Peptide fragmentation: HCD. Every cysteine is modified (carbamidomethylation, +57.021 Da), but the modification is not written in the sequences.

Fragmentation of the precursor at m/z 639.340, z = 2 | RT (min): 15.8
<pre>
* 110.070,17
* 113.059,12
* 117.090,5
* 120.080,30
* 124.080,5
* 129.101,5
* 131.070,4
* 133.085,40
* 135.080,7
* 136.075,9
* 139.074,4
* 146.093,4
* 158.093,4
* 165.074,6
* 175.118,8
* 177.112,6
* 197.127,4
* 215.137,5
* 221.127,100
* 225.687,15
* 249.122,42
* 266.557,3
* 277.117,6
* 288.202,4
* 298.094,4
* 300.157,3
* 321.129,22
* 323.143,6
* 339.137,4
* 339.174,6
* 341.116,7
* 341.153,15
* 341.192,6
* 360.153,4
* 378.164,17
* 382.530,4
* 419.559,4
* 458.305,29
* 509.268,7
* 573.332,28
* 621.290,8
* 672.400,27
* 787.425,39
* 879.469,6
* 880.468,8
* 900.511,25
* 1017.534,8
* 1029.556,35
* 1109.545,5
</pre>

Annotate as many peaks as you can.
{"175.118": "y1+", "288.202": "y2+", "458.305": "y4+", "573.332": "y5+", "672.400": "y6+", "787.425": "y7+", "900.511": "y8+", "1029.556": "y9+", "249.122": "b2+", "378.164": "b3+", "158.093": "y1-NH3+", "360.153": "b3-H2O+", "221.127": "a2+", "277.117": "int(FE)", "120.080": "immonium F"}

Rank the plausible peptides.
1. TFEIDVN[Deamidated]GILR 99%